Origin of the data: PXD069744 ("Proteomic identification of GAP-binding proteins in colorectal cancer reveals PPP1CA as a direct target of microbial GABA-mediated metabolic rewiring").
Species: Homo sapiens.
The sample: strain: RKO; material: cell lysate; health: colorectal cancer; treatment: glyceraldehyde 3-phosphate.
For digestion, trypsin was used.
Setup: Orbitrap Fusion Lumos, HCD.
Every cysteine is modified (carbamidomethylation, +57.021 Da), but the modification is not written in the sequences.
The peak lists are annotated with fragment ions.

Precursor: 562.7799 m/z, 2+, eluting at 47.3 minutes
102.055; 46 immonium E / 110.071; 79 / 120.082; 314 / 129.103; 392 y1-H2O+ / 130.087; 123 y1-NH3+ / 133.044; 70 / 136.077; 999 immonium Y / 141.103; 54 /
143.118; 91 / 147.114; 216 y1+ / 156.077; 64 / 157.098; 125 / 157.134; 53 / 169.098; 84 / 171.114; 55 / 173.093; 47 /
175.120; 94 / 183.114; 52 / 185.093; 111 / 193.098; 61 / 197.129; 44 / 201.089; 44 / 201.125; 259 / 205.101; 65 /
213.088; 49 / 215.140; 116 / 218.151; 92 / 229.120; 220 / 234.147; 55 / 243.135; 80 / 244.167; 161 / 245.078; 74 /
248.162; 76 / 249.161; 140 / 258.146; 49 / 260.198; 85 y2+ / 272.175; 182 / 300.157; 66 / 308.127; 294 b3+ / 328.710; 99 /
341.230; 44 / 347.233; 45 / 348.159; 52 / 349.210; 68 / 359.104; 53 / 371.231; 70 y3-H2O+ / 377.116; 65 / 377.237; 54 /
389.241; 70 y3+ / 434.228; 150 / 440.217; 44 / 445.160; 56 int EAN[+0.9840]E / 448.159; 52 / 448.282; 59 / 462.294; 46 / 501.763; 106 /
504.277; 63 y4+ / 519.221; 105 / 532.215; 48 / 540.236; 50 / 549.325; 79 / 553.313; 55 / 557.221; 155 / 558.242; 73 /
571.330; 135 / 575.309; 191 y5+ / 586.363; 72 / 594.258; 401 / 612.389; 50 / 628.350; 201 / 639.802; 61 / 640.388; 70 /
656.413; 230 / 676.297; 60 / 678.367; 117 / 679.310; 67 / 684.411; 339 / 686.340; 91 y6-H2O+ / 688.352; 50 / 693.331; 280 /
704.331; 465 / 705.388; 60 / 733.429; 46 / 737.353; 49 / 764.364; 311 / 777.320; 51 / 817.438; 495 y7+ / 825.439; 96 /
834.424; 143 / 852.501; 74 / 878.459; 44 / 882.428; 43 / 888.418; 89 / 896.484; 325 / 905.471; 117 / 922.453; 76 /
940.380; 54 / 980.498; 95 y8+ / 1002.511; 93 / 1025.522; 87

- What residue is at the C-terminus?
  Lysine, written K.

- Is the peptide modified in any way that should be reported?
  Reportable modification: yes; deamidation on N7.

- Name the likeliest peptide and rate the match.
  SGYIEAN[+0.9840]ELK
How sure: 0.99

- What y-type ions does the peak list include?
  y1, y2, y3, y4, y5, y7 and y8.

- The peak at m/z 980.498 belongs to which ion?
  It is y8+ at m/z 980.498: the last 8 residues (YIEANELK), charge 1+.

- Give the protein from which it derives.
  Calretinin (CALB2, P22676), residues 124 to 133.